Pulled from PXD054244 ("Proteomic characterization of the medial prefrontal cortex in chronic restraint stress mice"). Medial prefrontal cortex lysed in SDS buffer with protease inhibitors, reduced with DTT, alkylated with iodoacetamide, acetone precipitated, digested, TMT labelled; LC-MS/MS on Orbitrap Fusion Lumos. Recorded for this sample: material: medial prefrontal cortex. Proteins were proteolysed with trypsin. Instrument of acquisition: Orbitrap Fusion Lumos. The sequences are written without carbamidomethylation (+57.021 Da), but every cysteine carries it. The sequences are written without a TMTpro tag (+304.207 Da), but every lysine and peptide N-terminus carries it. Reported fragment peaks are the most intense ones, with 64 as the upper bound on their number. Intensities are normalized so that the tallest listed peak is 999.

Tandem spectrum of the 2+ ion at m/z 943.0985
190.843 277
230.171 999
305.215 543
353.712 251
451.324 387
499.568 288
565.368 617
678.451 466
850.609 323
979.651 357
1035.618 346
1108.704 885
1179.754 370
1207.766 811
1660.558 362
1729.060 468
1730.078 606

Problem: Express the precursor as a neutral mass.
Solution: Applying (m/z − 1.00728) × 2 yields 1884.182 Da.

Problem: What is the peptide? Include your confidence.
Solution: LKEEVINK
Confidence: 90%

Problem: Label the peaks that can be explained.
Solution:
451.324 → y1
565.368 → y2
678.451 → y3
1035.618 → y6
850.609 → b2
979.651 → b3
1108.704 → b4
1207.766 → b5
305.215 → whole tag

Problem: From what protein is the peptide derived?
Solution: Cilia- and flagella-associated protein 36 (Cfap36, Q8C6E0), residues 336 to 343.

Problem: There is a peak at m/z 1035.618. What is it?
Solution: The ion y6 gives the peak at m/z 1035.618; it corresponds to the last 6 residues (EEVINK), charge 1+.